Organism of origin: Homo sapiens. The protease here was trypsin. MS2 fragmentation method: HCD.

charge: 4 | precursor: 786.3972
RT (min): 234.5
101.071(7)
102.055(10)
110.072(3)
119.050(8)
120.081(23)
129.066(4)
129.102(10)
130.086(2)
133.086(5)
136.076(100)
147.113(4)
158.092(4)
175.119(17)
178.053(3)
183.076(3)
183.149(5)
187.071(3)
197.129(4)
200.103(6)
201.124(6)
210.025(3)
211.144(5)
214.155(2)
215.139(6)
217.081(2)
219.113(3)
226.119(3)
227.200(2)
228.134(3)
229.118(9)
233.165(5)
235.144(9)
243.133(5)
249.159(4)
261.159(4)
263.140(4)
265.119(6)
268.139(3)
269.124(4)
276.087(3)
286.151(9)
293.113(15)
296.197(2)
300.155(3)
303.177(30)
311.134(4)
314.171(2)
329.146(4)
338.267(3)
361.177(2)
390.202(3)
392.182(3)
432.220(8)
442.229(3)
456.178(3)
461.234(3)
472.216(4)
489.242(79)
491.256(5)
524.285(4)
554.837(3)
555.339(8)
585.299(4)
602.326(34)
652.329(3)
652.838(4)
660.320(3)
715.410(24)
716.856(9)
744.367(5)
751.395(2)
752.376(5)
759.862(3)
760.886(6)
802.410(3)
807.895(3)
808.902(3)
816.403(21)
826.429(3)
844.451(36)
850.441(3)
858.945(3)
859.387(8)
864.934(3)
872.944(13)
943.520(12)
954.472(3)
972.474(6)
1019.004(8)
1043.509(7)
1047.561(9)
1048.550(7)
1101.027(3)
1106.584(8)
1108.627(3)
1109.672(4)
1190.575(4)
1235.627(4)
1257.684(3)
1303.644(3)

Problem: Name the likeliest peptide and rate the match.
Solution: DTERNKDIAFLEAQIYEYVEILGEQR
Probability: 99%

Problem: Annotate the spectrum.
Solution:
immonium Q 101.071
immonium E 102.055
immonium F 120.081
immonium Y 136.076
y1-NH3 158.092
y1 175.119
internal GE 187.071
internal AQ 200.103
internal DI-CO 201.124
internal LE-CO 215.139
b2 217.081
internal AF 219.113
internal DI 229.118
internal FL-CO 233.165
internal YV-CO 235.144
internal LE 243.133
internal FL 261.159
internal YV 263.140
internal YE-CO 265.119
y2-NH3 286.151
internal YE 293.113
internal DIA 300.155
y2 303.177
internal EAQ-H2O 311.134
internal LEA 314.171
internal EAQ 329.146
internal FLE 390.202
internal EYV 392.182
y3 432.220
internal LEAQ 442.229
internal YEY 456.178
y4-NH3 472.216
y4 489.242
y5-NH3 585.299
y5 602.326
b11 2+ 652.329
y6 715.410
b12 2+ 716.856
b6 744.367
b13 2+ 752.376
b14-NH3 2+ 807.895
b14 2+ 816.403
y7 844.451
b7 859.387
b15 2+ 872.944
y8 943.520
b16 2+ 954.472
b8 972.474
b17 2+ 1019.004
b9 1043.509
y9 1106.584
b10 1190.575
y10 1235.627

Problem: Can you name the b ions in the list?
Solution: b2, b6, b7, b8, b9, b10, b11, b12, b13, b14, b15, b16 and b17.

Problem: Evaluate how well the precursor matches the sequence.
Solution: The calculated m/z equals 786.3977; accordingly, the error equals -0.7 ppm.

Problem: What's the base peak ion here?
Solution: The ion immonium Y gives the peak at m/z 136.076; it corresponds to the immonium ion of tyrosine.

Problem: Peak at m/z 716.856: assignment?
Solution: m/z 716.856 corresponds to b12 2+, i.e. the first 12 residues (DTERNKDIAFLE), charge 2+.